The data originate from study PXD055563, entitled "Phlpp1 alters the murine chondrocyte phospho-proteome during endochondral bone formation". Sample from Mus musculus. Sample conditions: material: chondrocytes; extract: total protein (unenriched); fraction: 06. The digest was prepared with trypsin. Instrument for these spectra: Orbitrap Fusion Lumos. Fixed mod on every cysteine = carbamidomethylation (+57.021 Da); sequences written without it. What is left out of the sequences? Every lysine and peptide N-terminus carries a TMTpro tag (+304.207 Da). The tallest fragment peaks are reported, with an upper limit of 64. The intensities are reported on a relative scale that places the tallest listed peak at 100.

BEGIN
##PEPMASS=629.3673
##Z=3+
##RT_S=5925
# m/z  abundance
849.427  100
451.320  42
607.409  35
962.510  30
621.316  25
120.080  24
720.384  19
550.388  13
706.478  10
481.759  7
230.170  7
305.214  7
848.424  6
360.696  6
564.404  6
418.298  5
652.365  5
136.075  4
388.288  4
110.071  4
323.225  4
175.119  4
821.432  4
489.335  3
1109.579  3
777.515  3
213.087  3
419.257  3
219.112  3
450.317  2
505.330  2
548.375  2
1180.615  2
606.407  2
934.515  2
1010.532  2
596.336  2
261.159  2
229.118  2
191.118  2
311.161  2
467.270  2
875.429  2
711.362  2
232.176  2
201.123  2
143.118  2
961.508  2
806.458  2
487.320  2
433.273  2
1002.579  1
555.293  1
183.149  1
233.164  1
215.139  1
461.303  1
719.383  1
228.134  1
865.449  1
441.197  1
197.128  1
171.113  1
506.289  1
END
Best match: NSDVEIFAVGVK (firm)
Mods: only the fixed ones
Elemental formula: C73[13C]14H142N16[15N]4O25
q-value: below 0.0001
Source protein: Collagen alpha-1(XII) chain (Col12a1, Q60847)
Stretches of unproven order: none
Peaks accounted for: 120.080 imm(F) | 143.118 int. AV-CO | 171.113 int. AV | 191.118 int. FA-CO | 201.123 int. VE-CO | 219.112 int. FA | 228.134 int. AVG | 229.118 int. VE | 233.164 int. IF-CO | 261.159 int. IF | 305.214 whole tag | 419.257 b1 | 451.320 y1 | 506.289 b2 | 550.388 y2 | 607.409 y3 | 621.316 b3 | 706.478 y4 | 720.384 b4 | 777.515 y5 | 821.432 a5 | 849.427 b5 | 934.515 a6 | 962.510 b6 | 1109.579 b7 | 1180.615 b8